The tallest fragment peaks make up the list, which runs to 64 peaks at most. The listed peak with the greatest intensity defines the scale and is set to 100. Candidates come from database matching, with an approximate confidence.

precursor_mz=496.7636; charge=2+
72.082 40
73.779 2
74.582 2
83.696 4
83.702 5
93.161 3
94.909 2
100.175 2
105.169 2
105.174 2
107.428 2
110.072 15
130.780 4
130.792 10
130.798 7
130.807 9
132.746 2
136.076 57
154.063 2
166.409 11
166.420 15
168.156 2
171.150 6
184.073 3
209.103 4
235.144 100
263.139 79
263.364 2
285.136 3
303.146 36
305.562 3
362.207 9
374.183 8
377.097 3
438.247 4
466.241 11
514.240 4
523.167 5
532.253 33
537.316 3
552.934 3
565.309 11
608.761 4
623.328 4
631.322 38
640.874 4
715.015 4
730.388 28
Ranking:
- VYVVGTAHF | 0.99
Modifications: none
Formula: C48H69N11O12
Theoretical neutral mass: 991.5127 Da
Precursor error: -0.1 ppm
Intensity explained: 74%
Protein: TraB domain-containing protein (TRABD, Q9H4I3)
Residues: 75-83
Organism: Homo sapiens
Observed mass: 991.513 Da
Order not fixed by the main ion series: V1-Y2, G5-T6, H8-F9
What each peak is: 303.146: y2, 374.183: y3, 532.253: y5, 631.322: y6, 730.388: y7, 263.139: b2, 362.207: b3, 285.136: y2-H2O, 514.240: y5-H2O, 235.144: a2, 209.103: int. AH, 72.082: immonium V, 110.072: immonium H, 136.076: immonium Y

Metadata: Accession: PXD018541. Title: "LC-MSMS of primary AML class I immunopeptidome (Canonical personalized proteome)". The origin of the sample is Homo sapiens. The sample: material: leukemic blasts; clinical group: acute myeloid leukemia; extract: MHC class I peptides. Keep in mind that nobody digested this sample with a protease before measuring it. The measurements were made on Q Exactive HF.